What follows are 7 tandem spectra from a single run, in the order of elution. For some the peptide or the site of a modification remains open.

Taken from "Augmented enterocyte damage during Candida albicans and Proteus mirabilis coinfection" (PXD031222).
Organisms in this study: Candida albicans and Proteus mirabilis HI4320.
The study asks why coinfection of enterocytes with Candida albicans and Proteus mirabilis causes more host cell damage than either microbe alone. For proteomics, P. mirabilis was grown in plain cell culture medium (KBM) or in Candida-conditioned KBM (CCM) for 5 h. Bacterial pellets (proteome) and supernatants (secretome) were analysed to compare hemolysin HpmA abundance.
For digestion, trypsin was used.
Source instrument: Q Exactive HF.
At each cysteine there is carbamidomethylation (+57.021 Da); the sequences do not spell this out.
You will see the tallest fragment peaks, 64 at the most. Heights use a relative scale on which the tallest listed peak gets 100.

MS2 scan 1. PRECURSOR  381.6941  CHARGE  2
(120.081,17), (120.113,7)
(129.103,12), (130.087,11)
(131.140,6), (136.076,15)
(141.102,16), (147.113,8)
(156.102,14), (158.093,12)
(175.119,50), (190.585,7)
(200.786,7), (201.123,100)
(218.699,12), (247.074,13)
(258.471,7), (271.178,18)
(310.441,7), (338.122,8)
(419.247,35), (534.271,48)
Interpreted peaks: no ion series assigned
Sequences that fit: unassigned

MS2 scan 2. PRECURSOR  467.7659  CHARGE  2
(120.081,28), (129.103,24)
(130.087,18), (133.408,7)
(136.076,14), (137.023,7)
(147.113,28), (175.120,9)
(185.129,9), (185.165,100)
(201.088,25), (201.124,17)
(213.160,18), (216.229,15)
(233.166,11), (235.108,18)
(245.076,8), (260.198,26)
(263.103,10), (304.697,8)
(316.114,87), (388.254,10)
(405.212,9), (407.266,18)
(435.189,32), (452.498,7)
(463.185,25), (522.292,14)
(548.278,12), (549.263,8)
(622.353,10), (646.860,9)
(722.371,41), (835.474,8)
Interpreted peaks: 147.113 -> y1 +K, 260.198 -> y2 +I, 407.266 -> y3 +F, 522.292 -> y4 +D, 722.371 -> y6 +AE, 213.160 -> b2 +VI, 129.103 -> y1-H2O, 130.087 -> y1-NH3, 185.165 -> a2, 185.129 -> internal IA, 201.088 -> internal AE, 235.108 -> internal DF-CO, 245.076 -> internal ED, 263.103 -> internal DF, 316.114 -> internal AED, 463.185 -> internal AEDF, 120.081 -> immonium F
Sequences that fit:
* VIAEDFIK, 90%

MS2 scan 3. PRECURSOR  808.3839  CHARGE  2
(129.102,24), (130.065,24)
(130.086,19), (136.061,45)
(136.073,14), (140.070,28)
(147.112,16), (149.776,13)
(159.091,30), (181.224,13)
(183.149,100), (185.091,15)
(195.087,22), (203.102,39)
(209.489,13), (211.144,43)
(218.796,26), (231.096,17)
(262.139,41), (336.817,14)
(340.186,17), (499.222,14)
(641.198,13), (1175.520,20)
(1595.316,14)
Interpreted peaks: 147.112 -> y1 +K, 262.139 -> y2 +D, 1175.520 -> y9, 231.096 -> b2 +TE, 129.102 -> y1-H2O, 130.086 -> y1-NH3, 203.102 -> a2, 340.186 -> internal EPI, 159.091 -> immonium W
Sequences that fit:
* TEPIEDNQQWLDK, 90%

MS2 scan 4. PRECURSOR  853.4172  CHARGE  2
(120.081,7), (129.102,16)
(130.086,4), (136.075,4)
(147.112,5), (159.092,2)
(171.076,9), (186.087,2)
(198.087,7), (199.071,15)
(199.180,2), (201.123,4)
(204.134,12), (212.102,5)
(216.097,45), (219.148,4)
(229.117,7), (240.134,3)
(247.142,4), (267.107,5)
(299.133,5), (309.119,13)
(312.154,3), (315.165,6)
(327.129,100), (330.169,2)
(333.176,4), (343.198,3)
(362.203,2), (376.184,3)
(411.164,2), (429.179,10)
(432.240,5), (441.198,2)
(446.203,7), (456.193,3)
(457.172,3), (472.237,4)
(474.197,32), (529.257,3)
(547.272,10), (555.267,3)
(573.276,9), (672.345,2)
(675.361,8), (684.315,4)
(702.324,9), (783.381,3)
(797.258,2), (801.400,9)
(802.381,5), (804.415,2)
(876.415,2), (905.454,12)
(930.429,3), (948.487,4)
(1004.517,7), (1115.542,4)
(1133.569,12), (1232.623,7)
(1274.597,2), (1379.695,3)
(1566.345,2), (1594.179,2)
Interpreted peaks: no ion series assigned
Sequences that fit: not identified

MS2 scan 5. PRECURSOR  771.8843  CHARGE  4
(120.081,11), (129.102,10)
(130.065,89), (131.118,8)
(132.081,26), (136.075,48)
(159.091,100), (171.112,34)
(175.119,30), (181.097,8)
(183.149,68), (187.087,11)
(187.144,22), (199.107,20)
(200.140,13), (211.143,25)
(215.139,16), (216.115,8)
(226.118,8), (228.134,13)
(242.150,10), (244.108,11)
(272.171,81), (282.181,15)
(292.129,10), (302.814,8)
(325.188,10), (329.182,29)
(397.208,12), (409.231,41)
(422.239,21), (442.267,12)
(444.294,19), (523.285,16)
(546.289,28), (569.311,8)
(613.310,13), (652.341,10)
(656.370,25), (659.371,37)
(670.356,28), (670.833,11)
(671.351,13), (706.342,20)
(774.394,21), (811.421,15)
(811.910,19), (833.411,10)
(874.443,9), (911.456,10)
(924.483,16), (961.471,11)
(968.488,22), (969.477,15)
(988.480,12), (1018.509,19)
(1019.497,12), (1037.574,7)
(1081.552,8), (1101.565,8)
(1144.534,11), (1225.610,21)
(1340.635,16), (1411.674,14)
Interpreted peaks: no ion series assigned
Sequences that fit: no reliable match

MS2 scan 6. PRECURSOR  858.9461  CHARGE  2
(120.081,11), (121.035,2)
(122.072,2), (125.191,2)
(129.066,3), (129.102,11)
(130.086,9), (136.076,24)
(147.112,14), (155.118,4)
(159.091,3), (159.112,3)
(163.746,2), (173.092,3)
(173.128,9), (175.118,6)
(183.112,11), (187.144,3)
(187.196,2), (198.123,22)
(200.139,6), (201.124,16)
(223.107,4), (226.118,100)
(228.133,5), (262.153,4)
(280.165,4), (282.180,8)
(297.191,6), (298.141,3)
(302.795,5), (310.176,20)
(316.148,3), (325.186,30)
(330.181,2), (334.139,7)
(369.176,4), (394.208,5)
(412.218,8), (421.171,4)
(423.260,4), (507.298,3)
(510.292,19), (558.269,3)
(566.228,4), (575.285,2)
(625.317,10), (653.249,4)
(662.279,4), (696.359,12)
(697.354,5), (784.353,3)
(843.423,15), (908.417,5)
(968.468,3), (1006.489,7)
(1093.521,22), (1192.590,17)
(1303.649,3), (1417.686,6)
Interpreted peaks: no ion series assigned
Sequences that fit: not identified

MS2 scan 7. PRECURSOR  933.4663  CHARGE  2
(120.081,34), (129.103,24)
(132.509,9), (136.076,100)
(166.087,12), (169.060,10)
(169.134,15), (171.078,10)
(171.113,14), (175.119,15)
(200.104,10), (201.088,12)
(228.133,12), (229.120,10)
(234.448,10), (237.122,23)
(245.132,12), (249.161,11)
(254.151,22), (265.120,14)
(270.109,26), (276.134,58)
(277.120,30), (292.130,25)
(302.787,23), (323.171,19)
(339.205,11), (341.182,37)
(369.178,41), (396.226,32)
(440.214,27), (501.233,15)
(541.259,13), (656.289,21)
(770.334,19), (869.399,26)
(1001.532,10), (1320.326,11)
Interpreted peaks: no ion series assigned
Sequences that fit: no peptide assigned